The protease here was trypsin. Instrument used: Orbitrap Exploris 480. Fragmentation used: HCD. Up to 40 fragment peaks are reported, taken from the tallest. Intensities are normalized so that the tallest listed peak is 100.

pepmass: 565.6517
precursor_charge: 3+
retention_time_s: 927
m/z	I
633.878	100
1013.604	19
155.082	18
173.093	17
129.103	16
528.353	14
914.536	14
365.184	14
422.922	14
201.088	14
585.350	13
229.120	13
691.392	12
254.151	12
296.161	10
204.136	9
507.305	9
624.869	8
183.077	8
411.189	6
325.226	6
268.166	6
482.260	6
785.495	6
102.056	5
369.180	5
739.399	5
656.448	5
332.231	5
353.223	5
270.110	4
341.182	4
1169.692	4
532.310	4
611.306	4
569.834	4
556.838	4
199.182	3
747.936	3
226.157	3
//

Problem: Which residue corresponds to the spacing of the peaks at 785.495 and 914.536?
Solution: Measured gap 129.041 versus residue mass 129.043: a match to glutamate (E).

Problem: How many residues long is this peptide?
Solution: It has 16 residues.

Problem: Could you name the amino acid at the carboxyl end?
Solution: That is lysine (K).

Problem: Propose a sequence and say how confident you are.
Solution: EALDPGVVEEKPVKGK
Confidence: 99%

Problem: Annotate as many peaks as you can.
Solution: 102.056 is a1+; 129.103 is y1-H2O+; 155.082 is internal PG; 173.093 is a2+; 183.077 is b2-H2O+; 201.088 is b2+; 204.136 is y2+; 226.157 is internal KP; 229.120 is internal LD; 254.151 is internal PGV; 270.110 is internal DPG; 296.161 is b3-H2O+; 325.226 is internal KPV; 332.231 is y3+; 353.223 is internal PGVV; 369.180 is internal DPGV; 411.189 is b4-H2O+; 482.260 is internal PGVVE; 507.305 is y9++; 528.353 is y5+; 556.838 is y10++; 585.350 is y11++; 611.306 is internal PGVVEE; 624.869 is y12-H2O++; 633.878 is y12++; 656.448 is y6+; 691.392 is y13++; 747.936 is y14++; 785.495 is y7+; 914.536 is y8+; 1013.604 is y9+; 1169.692 is y11+

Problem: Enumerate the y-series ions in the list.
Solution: y2, y3, y5, y6, y7, y8, y9, y10, y11, y12, y13 and y14.

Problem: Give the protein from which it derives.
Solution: Peptidoglycan-binding protein (C3Y92_01595, A0A4P6HG23, Solidesulfovibrio carbinolicus), residues 141 to 156.

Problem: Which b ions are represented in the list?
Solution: b2.